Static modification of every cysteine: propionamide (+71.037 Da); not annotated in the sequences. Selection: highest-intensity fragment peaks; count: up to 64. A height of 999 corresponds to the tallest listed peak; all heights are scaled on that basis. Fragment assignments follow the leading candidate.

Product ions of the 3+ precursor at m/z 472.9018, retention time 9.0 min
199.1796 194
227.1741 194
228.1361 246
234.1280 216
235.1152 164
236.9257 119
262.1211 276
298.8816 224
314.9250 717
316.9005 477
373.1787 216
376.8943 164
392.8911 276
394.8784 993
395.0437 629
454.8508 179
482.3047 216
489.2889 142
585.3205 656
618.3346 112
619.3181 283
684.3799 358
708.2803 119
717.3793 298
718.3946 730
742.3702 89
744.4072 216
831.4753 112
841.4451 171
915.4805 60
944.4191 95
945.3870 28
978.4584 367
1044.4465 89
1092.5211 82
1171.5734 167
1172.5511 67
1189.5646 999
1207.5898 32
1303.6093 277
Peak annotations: [(228.1361, "b2+"), (482.3047, "y4+"), (744.4072, "y6+"), (978.4584, "y8+"), (1092.5211, "y9+"), (1171.5734, "y10-H2O+"), (1172.5511, "y10-NH3+"), (1189.5646, "y10+"), (1303.6093, "y11+")]
Interpretation: INPNSM[Oxidation]FDVHVK (confidence 99%)
Matched intensity: 24%; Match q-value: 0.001; Order not shown by the fragments: S5-M6, F7-D8, V9-K12

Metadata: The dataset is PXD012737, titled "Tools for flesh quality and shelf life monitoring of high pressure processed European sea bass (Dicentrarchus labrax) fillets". Sample origin: Dicentrarchus labrax. Experimental condition: run type: pooled QC. The peptides result from digestion with trypsin. MS used: TripleTOF 5600.